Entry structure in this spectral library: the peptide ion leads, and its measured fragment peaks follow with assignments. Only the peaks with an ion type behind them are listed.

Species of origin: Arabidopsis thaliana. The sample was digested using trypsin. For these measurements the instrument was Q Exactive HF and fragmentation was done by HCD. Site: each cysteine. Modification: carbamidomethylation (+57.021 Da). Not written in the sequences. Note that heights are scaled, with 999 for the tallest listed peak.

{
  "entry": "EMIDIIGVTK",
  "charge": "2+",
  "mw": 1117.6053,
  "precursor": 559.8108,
  "MZ": [404.250, 233.095, 745.443, 248.161, 517.332, 129.102, 399.225, 630.420, 261.091, 147.112, 356.164, 471.193, 130.086, 230.150, 243.081, 342.204, 347.229, 858.535, 371.230, 258.145],
  "rel": [999, 991, 938, 922, 891, 853, 519, 410, 367, 367, 343, 328, 274, 264, 164, 149, 147, 129, 122, 100],
  "label": ["y4", "a2", "y7", "y2", "y5", "y1-H2O", "internal DIIG", "y6", "b2", "y1", "b3-H2O", "b4-H2O", "y1-NH3", "y2-H2O", "b2-H2O", "internal IDI", "y3", "y8", "internal IGVT", "internal GVT"]
}
Certainty: 99%

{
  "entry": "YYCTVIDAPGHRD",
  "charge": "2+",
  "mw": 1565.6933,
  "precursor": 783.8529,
  "MZ": [652.320, 136.076, 299.139, 880.434, 767.347, 581.283, 327.134, 774.854],
  "rel": [999, 766, 651, 545, 353, 179, 174, 130],
  "label": ["y6", "imm. Y", "a2", "y8", "y7", "y5", "b2", "precursor-H2O^2+"]
}
Certainty: 99%

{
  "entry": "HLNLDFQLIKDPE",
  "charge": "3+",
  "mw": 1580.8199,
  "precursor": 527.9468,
  "MZ": [120.081, 593.305, 245.113, 251.151, 470.299, 347.184, 360.141, 357.213, 478.280, 223.156, 365.195, 244.130, 488.238, 740.373, 228.134, 601.315],
  "rel": [999, 613, 472, 293, 289, 188, 184, 167, 160, 100, 76, 70, 62, 59, 57, 57],
  "label": ["imm. F", "b5", "y2", "b2", "internal LIKD", "b3-H2O", "y3", "internal IKD", "b4", "a2", "b3", "internal KD", "y4", "b6", "internal LN", "y5"]
}
Certainty: 99%

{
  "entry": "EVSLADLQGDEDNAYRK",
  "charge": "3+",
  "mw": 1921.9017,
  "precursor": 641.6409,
  "MZ": [201.123, 1067.475, 589.759, 651.357, 1178.508, 1195.522, 895.425, 747.849, 654.808, 136.075, 229.118, 766.381, 298.140, 1050.447, 300.157, 211.108, 129.102, 589.266, 387.188, 411.223, 712.329],
  "rel": [999, 560, 219, 218, 172, 168, 161, 147, 136, 133, 131, 130, 122, 122, 117, 116, 109, 108, 105, 105, 99],
  "label": ["a2", "y9", "y10-NH3^2+", "y5", "y10-NH3", "y10", "y7", "y13^2+", "y11^2+", "imm. Y", "b2", "y6", "b3-H2O", "y9-NH3", "internal LAD", "b2-H2O", "y1-H2O", "y10-H2O^2+", "internal SLAD", "b4-H2O", "y12^2+"]
}
Certainty: 99%